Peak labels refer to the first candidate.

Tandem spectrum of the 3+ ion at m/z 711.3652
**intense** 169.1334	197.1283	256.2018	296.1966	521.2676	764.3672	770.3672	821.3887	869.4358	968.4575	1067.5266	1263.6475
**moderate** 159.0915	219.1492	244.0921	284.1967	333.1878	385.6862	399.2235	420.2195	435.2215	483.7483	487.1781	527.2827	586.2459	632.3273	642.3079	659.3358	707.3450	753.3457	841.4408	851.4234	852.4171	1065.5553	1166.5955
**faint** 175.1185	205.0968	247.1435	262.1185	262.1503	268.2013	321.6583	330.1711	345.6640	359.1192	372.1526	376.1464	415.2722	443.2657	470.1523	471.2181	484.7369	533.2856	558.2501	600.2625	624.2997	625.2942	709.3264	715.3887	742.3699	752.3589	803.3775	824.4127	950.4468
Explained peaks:
* 821.3887 = y8
* 869.4358 = b7
* 968.4575 = y9
* 770.3672 = b6
* 1067.5266 = y10
* 197.1283 = internal-VP
* 1263.6475 = y12
* 169.1334 = internal-VP-28
* 764.3672 = y7
* 256.2018 = a2
* 521.2676 = y5
* 296.1966 = internal-VPV
* 642.3079 = b5
* 420.2195 = y4
* 707.3450 = y6
* 487.1781 = internal-DQDQ
* 632.3273 = y12^2+
* 284.1967 = b2
* 527.2827 = b4
* 159.0915 = imm W
* 399.2235 = b3
* 244.0921 = internal-DQ
* 1166.5955 = y11
* 841.4408 = a7
* 219.1492 = internal-VF-28
* 753.3457 = b6-17
* 333.1878 = y3
* 1065.5553 = b9
* 852.4171 = b7-17
* 851.4234 = b7-18
* 175.1185 = y1
* 247.1435 = internal-VF
* 372.1526 = internal-QDQ
* 484.7369 = y9^2+
* 205.0968 = internal-FG
* 262.1503 = y2
* 624.2997 = b5-18
* 359.1192 = internal-DQD
* 443.2657 = internal-PVVF
* 742.3699 = a6
* 262.1185 = internal-FGG
* 950.4468 = y9-18
* 752.3589 = b6-18
* 345.6640 = y6-17^2+
* 471.2181 = internal-QDQV
* 803.3775 = y8-18
Best match: [Carbamidomethyl]-LIDQDQVPVVFGGWTSASR
Conf.: 40%
Neutral mass: 2131.074 Da

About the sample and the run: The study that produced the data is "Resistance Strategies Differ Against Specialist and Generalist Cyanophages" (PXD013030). Conditions of this sample: organism: Synechococcus; treatment: cyanophage infection. The protein sample was treated with trypsin for digestion. MS instrument: Q Exactive | fragmentation: HCD.